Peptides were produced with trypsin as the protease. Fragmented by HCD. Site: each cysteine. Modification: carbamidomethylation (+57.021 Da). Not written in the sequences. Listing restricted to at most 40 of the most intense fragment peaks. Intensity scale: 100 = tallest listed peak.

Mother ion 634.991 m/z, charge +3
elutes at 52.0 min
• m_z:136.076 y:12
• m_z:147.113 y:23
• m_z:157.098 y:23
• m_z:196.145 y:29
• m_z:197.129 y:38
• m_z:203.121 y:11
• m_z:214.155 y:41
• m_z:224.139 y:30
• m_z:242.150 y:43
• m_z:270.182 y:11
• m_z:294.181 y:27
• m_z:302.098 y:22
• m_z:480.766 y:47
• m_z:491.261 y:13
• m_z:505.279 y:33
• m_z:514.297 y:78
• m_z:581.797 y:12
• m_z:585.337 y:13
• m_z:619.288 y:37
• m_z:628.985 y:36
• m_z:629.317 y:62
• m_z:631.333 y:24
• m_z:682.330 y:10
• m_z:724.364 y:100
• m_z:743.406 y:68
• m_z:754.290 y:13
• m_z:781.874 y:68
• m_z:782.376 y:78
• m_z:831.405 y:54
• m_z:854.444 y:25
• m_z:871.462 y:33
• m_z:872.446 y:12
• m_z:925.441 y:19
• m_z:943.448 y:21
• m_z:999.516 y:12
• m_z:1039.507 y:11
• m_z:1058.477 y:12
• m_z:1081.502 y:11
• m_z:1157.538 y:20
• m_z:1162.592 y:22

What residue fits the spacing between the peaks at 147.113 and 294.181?
The spacing of 147.068 matches phenylalanine (F), whose residue mass is 147.068.

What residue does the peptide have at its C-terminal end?
K, lysine.

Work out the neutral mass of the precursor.
The expression (m/z − 1.00728) × 3 evaluates to 1901.951 Da.

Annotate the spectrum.
147.113 = y1 +K | 294.181 = y2 +F | 505.279 = y4 +PN | 480.766 = y8^2 | 1162.592 = y10 +SD | 581.797 = y10^2 | 631.333 = y11^2 +V | 724.364 = y13^2 +GE | 781.874 = y14^2 +N(+0.98) | 831.405 = y15^2 +V | 242.150 = b2 +QL | 943.448 = b9 | 224.139 = b2-18 | 214.155 = a2 | 628.985 = p-18^3 | 629.317 = p-17^3 | 302.098 = int(N(+0.98)GE) | 782.376 = y14^2 isotope

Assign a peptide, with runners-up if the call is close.
- QLVN(+0.98)GEVSDERVAPNFK (confidence 99%)

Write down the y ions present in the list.
y1, y2, y4, y8, y10, y11, y13, y14 and y15.

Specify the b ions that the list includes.
b2 and b9.

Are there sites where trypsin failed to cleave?
1; cleavage was missed after R11.